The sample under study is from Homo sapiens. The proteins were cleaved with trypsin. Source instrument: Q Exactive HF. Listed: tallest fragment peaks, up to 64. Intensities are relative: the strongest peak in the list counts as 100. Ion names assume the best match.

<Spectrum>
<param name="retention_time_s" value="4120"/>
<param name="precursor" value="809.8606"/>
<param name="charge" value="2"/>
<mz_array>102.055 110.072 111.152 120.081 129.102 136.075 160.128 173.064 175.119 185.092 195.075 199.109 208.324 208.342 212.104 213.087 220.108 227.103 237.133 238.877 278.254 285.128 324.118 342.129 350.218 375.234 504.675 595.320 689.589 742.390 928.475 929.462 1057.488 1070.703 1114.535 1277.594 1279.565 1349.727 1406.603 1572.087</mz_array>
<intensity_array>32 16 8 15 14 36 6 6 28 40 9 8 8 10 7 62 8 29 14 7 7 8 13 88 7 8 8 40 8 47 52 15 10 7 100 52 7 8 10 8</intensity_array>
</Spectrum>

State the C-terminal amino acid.
R (arginine).

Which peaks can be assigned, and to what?
175.12: y_1 +R, 375.23: y_3 +LS, 595.32: y_5 +GY, 742.39: y_6 +F, 928.48: y_7 +W, 1114.54: y_9 +GE, 1277.59: y_10 +Y, 213.09: b_2 +DP, 342.13: b_3 +E, 195.08: b_2-H2O, 324.12: b_3-H2O, 185.09: a_2, 199.11: int. PE-CO, 227.10: int. PE, 102.06: imm. E, 120.08: imm. F, 136.08: imm. Y

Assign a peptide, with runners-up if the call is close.
- DPEYGEWFGYLSR | firm